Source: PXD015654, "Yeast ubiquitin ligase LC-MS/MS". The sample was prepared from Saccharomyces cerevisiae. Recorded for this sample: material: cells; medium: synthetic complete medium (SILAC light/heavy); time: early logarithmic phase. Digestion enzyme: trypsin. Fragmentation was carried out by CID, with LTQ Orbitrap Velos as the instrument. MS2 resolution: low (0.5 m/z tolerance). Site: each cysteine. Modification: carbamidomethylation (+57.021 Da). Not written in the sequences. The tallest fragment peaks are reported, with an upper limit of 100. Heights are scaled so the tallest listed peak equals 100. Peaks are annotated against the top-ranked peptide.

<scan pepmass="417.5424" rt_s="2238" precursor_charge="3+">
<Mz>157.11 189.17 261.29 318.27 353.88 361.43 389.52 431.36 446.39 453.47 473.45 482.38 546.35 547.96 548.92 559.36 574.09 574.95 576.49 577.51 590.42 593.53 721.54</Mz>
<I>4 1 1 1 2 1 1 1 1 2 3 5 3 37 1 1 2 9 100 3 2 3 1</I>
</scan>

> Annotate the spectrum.
590.42 (y4), 482.38 (y7++), 547.96 (y8++), 576.49 (y9++), 157.11 (b2), 473.45 (y7-H2O++)

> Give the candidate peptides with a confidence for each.
VGMELMHNWK[Label:13C(6)] (0.99)

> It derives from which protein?
Pleckstrin homology domain protein OPY1 (OPY1, P38271), residues 133 to 142.

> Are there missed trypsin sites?
None.

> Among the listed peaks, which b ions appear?
b2.

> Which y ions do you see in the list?
y4, y7, y8 and y9.